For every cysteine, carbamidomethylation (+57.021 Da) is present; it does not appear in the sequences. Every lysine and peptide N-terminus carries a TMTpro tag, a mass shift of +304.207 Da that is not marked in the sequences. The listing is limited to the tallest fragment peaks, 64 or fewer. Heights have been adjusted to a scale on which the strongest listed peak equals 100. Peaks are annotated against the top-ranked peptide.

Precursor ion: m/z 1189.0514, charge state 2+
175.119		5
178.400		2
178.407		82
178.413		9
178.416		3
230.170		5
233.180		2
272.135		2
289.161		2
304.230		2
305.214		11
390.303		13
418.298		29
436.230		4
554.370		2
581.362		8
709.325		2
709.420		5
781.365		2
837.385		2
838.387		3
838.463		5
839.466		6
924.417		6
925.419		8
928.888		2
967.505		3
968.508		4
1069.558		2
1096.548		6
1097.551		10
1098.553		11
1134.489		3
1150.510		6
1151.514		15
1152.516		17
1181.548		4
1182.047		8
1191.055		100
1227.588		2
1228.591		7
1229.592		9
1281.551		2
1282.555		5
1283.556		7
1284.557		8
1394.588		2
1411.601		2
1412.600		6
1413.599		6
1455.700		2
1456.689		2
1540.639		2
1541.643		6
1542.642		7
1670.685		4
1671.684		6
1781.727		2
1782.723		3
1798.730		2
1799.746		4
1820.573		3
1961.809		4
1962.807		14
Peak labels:
175.119  y1
289.161  y2
436.230  y3
709.325  y6
837.385  y8
924.417  y9
1150.510  y11
1281.551  y12
418.298  b1
581.362  b2
709.420  b3
838.463  b4
967.505  b5
1096.548  b6
1227.588  b7
272.135  y2-NH3
390.303  a1
305.214  intact tag
Rank 1: IYQEEEMPESGAGSEFNR [very high, 99%]
Calculated mass: 2376.0864 Da
Precursor mass error: +0.8 ppm
Share of listed intensity explained: 22%
From protein: General transcription factor IIF subunit 1 (GTF2F1, P35269)
Protein positions: 56-73
Precursor neutral mass: 2376.088 Da
Order taken from the database: P8-E9, G11-A12, G13-E15

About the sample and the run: Material from Homo sapiens was analysed. Conditions of this sample: strain: HCT116; material: cell lysate; extract: soluble fraction after 48-58 °C heat gradient; multiplexed treatments: water control, O-acetyl-ADP-ribose, ADP-ribose, nicotinamide, NAD, AMP (1 mM each). The enzyme used for digestion was trypsin. Spectra were acquired by HCD fragmentation; the instrument was Orbitrap Fusion Lumos.